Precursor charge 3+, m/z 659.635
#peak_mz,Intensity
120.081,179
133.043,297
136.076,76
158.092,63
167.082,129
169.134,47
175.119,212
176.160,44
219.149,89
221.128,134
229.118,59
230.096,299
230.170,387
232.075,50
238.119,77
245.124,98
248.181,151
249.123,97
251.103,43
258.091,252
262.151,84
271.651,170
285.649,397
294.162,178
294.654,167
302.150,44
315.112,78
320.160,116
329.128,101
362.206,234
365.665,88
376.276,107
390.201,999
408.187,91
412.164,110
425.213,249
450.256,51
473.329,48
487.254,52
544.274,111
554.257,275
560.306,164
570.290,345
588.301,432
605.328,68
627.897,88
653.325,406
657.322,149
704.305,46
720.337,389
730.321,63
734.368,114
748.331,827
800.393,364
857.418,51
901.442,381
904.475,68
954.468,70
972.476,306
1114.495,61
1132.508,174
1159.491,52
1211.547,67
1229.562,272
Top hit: (+229.16)-C(+57.02)PTC(+57.02)PC(+57.02)ATFVEYSR
Estimated confidence: near certain
Could also be: none close
Bonds covered: 13 of 13
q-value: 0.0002
Species: Homo sapiens
Observed mass: 1975.883 Da
Peak labels: 175.119 (y1 +R) | 262.151 (y2 +S) | 425.213 (y3 +Y) | 554.257 (y4 +E) | 653.325 (y5 +V) | 800.393 (y6 +F) | 901.442 (y7 +T) | 972.476 (y8 +A) | 1132.508 (y9 +C(+57.02)) | 1229.562 (y10 +P) | 390.201 (b1 +(+229.16)-C(+57.02)) | 487.254 (b2 +P) | 588.301 (b3 +T) | 748.331 (b4 +C(+57.02)) | 158.092 (y1-NH3) | 245.124 (y2-NH3) | 408.187 (y3-NH3) | 954.468 (y8-H2O) | 1114.495 (y9-H2O) | 1211.547 (y10-H2O) | 570.290 (b3-H2O) | 730.321 (b4-H2O) | 1159.491 (b8-H2O) | 362.206 (a1) | 560.306 (a3) | 720.337 (a4) | 221.128 (int(TF-CO)) | 229.118 (int(VE)) | 230.096 (int(C(+57.02)P-CO)) | 232.075 (int(C(+57.02)A)) | 249.123 (int(TF)) | 251.103 (int(YS)) | 258.091 (int(C(+57.02)P)) | 302.150 (int(ATF-H2O)) | 320.160 (int(ATF)) | 329.128 (int(PC(+57.02)A)) | 120.081 (Imm-F) | 133.043 (Imm-C(cam)) | 136.076 (Imm-Y) | 230.170 (whole tag)

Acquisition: Taxonomy: Homo sapiens. Cleaved with trypsin. MS instrument: Q Exactive | fragmentation: HCD.